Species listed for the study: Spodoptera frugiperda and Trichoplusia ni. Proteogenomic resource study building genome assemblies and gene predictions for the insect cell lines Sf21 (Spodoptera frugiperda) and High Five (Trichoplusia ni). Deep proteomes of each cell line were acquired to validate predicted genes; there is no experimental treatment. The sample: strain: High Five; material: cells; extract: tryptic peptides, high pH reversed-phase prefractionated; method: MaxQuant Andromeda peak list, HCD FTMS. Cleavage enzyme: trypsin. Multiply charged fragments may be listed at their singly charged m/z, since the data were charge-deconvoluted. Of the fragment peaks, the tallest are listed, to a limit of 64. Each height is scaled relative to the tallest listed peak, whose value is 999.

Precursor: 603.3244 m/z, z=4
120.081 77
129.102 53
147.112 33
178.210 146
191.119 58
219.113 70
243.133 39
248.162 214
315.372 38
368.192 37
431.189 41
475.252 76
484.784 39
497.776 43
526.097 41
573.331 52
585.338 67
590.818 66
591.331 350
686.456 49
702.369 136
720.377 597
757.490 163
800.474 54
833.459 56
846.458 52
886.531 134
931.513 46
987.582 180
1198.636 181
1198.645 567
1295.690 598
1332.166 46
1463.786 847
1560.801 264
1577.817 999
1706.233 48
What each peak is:
m/z 120.081: Imm-F
m/z 129.102: y1-H2O
m/z 147.112: y1
m/z 243.133: int IE
m/z 248.162: y2
m/z 573.331: y5-H2O
m/z 590.818: b10-H2O²⁺
m/z 591.331: y5
m/z 702.369: y6-H2O
m/z 720.377: y6
m/z 800.474: b7
m/z 833.459: y7
m/z 1198.636: b10
m/z 1295.690: b11
m/z 1463.786: b13
m/z 1560.801: b14-NH3
m/z 1577.817: b14
Candidate: GFLRPTKPWDPPANIEETITK, very likely
Modifications: none | Theoretical neutral mass: 2409.2692 Da | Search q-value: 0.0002 | Protein: Large ribosomal subunit protein mL50 (LOC113508802, A0A7E5X3E0) | Protein positions: 44-64 | Residues whose order the peaks leave open: G1-K7, P8-D10, P12-A13, E17-I19